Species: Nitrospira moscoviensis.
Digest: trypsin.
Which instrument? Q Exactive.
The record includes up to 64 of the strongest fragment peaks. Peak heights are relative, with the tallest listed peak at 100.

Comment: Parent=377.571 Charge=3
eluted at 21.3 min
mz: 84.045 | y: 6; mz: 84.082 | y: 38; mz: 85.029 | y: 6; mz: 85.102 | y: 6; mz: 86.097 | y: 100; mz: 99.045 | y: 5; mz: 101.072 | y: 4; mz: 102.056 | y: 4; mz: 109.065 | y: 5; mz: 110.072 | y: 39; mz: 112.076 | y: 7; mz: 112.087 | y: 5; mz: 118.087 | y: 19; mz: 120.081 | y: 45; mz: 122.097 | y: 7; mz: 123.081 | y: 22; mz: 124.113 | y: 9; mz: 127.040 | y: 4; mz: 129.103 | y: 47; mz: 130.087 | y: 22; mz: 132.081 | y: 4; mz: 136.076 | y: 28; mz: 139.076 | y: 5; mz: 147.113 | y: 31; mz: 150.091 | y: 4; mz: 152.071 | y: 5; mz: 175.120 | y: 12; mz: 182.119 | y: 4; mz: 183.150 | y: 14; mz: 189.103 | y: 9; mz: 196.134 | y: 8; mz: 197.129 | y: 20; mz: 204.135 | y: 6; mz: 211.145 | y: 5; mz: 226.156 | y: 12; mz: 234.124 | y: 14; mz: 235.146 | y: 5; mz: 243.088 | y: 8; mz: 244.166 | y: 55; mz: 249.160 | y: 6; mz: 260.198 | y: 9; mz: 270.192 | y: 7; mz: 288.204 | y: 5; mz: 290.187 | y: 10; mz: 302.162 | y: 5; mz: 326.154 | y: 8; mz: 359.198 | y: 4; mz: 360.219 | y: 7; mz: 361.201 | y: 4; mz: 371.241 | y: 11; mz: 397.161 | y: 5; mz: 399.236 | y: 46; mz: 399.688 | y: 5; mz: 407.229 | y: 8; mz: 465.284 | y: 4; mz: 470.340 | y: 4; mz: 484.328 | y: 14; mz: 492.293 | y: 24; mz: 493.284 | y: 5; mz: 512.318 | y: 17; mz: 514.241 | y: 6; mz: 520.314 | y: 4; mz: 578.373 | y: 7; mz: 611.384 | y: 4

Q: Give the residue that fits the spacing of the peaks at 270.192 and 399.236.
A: Subtraction gives 129.044, which matches the residue mass of glutamate (E) (129.043).

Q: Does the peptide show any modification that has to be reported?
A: No, none.

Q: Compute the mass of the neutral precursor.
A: Using (m/z − 1.00728) × 3, the mass is 1129.691 Da.

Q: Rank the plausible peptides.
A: RIEIVLYPK
Probability: 0.99

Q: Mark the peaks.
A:
m/z 86.097: imm. L/I
m/z 244.166: y2
m/z 129.103: y1-H2O
m/z 399.236: b3
m/z 84.082: imm. K-NH3
m/z 147.113: y1
m/z 136.076: imm. Y
m/z 130.087: y1-NH3
m/z 512.318: b4
m/z 484.328: a4
m/z 226.156: y2-H2O
m/z 371.241: a3
m/z 407.229: y3
m/z 270.192: b2
m/z 84.045: imm. E-H2O
m/z 112.087: imm. R-NH3
m/z 520.314: y4
m/z 102.056: imm. E
m/z 611.384: b5

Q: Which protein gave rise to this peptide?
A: OmpA-like domain-containing protein (NITMOv2_2507, A0A0K2GD97), residues 495 to 503; number of other genes with the same peptide: 1.

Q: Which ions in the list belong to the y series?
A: y1, y2, y3 and y4.

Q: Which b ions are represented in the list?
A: b2, b3, b4 and b5.